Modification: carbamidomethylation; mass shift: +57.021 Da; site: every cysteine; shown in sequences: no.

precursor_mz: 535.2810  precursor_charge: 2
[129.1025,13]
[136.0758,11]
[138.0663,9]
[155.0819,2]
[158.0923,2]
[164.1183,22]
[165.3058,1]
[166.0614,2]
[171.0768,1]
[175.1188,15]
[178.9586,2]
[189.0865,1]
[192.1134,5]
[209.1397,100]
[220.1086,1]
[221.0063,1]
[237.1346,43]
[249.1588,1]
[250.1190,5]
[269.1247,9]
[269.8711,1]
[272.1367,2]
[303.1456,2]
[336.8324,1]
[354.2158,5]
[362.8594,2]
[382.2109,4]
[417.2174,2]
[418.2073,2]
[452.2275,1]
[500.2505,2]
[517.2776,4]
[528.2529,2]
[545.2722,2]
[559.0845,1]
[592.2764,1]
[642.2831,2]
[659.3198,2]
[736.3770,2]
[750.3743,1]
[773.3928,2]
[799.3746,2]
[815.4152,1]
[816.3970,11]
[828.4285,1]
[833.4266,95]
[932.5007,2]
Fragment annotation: 136.0758: imm Y, 155.0819: int(PG), 158.0923: y1-17, 175.1188: y1, 209.1397: a2, 237.1346: b2, 269.1247: int(PGN), 272.1367: y2-17, 382.2109: int(PGNL), 417.2174: y7^2+, 452.2275: y3, 545.2722: int(PGNLY), 659.3198: int(PGNLYN), 736.3770: y6, 816.3970: y7-17, 833.4266: y7, 932.5007: y8
Candidate sequences:
- HVPGNLYNR	confident
Mods: none | Monoisotopic mass: 1068.5465 Da | Precursor error: +0.9 ppm | Intensity explained: 76% | Bonds covered: 5 of 8 | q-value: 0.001 | Observed mass: 1068.547 Da | Residues the ladder does not order: G4-L6, Y7-N8

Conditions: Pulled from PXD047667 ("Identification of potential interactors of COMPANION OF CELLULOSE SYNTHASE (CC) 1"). Source organism: Arabidopsis thaliana. Conditions of this sample: material: seedlings; time: 10 days growth; medium: liquid half-strength Murashige and Skoog with 1% sucrose; extract: microsomal fraction, anti-GFP immunoprecipitation. Proteolytic enzyme: trypsin. The fragmentation method was HCD, and the measurements were made on Q Exactive HF.